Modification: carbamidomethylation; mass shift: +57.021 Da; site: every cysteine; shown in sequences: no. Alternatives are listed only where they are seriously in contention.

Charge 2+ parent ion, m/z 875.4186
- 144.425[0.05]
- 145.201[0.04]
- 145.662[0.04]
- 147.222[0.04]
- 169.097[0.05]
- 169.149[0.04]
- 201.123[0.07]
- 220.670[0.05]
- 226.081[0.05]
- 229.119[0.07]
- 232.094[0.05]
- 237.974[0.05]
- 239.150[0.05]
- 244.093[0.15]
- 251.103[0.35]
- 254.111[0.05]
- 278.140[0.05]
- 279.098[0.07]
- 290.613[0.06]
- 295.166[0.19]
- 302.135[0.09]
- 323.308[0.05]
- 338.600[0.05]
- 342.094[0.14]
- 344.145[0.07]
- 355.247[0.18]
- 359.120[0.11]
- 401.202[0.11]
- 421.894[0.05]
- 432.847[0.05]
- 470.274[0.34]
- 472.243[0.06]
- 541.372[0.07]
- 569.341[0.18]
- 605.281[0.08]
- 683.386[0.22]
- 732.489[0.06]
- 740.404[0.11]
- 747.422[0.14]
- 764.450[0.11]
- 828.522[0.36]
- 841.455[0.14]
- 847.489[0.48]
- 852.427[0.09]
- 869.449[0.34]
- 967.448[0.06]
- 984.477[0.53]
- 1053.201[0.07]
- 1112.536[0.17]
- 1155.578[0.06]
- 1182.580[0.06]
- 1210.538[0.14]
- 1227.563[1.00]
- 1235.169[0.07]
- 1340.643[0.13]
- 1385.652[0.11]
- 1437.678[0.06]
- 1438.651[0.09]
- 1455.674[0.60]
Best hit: RVVDVNGEDQDIDYL
Certainty: 99%
Competing matches: nothing close
Calculated monoisotopic mass: 1748.8217 Da
Mass error: +0.5 ppm
Matched intensity: 66%
Neutral mass: 1748.823 Da
Peptide ends: one end was not made by the enzyme
Peaks accounted for: {"1227.563": "b11", "1455.674": "b13", "984.477": "b9", "251.103": "internal DY-CO", "470.274": "b4", "869.449": "b8", "683.386": "b6", "295.166": "y2", "569.341": "b5", "355.247": "b3", "1112.536": "b10", "244.093": "internal DQ", "1210.538": "b11-NH3", "841.455": "a8", "1340.643": "b12", "740.404": "b7", "359.120": "internal DQD", "852.427": "b8-NH3", "1438.651": "b13-NH3", "605.281": "b11-H2O^2", "229.119": "internal DI", "279.098": "internal DY", "201.123": "internal DI-CO", "344.145": "internal DID", "967.448": "b9-NH3", "239.150": "b2-NH3"}

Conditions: The biological source of the sample is Caenorhabditis elegans. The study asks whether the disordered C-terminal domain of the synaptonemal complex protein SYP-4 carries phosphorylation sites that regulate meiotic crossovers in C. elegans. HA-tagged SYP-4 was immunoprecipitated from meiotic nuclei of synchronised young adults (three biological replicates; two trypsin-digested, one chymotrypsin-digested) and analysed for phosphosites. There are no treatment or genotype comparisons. The sample: strain: syp-4::ha(ie29); gfp::cosa-1(meIs8); genotype: HA-tagged SYP-4, GFP-tagged COSA-1; material: meiotic nuclei from germline; time: young adult (48 hours after L1); medium: peptone-enriched nematode growth medium with E. coli OP50; treatment: bait: anti-HA antibody (SYP-4::HA); extract: anti-HA immunoprecipitation, in-gel digestion. Cleavage enzyme: chymotrypsin.